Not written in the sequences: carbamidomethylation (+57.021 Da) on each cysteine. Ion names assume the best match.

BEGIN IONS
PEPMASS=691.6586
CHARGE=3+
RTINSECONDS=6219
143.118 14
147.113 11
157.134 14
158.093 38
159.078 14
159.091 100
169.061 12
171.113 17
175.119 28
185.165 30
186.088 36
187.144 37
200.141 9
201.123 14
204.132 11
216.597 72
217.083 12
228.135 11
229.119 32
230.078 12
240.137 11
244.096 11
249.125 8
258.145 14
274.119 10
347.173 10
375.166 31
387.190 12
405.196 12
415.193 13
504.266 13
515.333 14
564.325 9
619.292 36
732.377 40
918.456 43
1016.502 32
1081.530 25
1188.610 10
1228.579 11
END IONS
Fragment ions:
147.113 → y1
405.196 → y3
504.266 → y4
619.292 → y5
732.377 → y6
918.456 → y7
1081.530 → y8
1228.579 → y9
186.088 → b2
258.145 → y2-H2O
387.190 → y3-H2O
169.061 → b2-NH3
158.093 → a2
159.078 → int AS
201.123 → int LD-CO
229.119 → int LD
249.125 → int TF
375.166 → int PYN
159.091 → imm W
Peptide: NASPYNPTFYWLDVEEK 99%
PTMs: none | Formula: C97H133N21O30 | Intensity explained: 57% | Backbone bonds with an ion: 9 of 16 | Neutral mass: 2071.954 Da

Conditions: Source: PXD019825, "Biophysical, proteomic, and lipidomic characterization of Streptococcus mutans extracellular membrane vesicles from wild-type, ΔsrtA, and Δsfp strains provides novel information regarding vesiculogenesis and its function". organism=Streptococcus mutans serotype C. Streptococcus mutans wild type and deletion mutants of sortase A and the 4'-phosphopantetheinyl transferase Sfp were compared. These runs are the proteomes of cytoplasmic membrane preparations from each strain. The design tests how the gene deletions change the membrane proteome. Recorded for this sample: material: cytoplasmic membrane; medium: Terleckyj defined medium; genotype: srtA deletion. Digestion: trypsin. The peptides were measured on Q Exactive HF.